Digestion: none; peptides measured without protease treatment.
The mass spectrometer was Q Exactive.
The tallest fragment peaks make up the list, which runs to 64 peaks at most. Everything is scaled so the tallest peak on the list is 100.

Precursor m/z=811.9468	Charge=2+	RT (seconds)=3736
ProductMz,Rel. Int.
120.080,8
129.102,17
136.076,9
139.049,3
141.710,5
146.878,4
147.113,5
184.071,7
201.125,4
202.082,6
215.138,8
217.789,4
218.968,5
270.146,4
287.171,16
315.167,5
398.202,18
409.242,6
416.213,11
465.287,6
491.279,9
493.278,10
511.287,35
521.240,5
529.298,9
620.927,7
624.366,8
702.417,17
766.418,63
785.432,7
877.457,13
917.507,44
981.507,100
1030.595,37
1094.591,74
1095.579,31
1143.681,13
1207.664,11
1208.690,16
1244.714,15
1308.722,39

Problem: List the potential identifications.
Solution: GSGLTILSQPLM[Oxidation]YVK (confidence 0.99)

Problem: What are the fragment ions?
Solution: 981.507 is y8, 1094.591 is y9, 766.418 is y6, 917.507 is y8-64, 1308.722 is y11, 1030.595 is y9-64, 511.287 is b6-18, 398.202 is b5-18, 702.417 is y6-64, 129.102 is y1-18, 287.171 is a4, 1143.681 is y10-64, 877.457 is y7-17, 1207.664 is y10, 416.213 is b5, 136.076 is imm(Y), 529.298 is b6, 624.366 is b7-18, 215.138 is internal LT, 184.071 is b3-18, 409.242 is y3, 202.082 is b3, 521.240 is internal PLM[Oxidation]Y, 147.113 is y1, 315.167 is b4, 201.125 is internal LS

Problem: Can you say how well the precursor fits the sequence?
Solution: We calculate m/z 811.9447, so the error is +2.5 ppm.

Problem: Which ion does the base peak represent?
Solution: The peak at m/z 981.507 belongs to y8, i.e. the last 8 residues (SQPLMYVK), charge 1+.

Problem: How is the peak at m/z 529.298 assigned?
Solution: At m/z 529.298 the ion is b6, which denotes the first 6 residues (GSGLTI), charge 1+.

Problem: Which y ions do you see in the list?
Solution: y1, y3, y6, y8, y9, y10 and y11.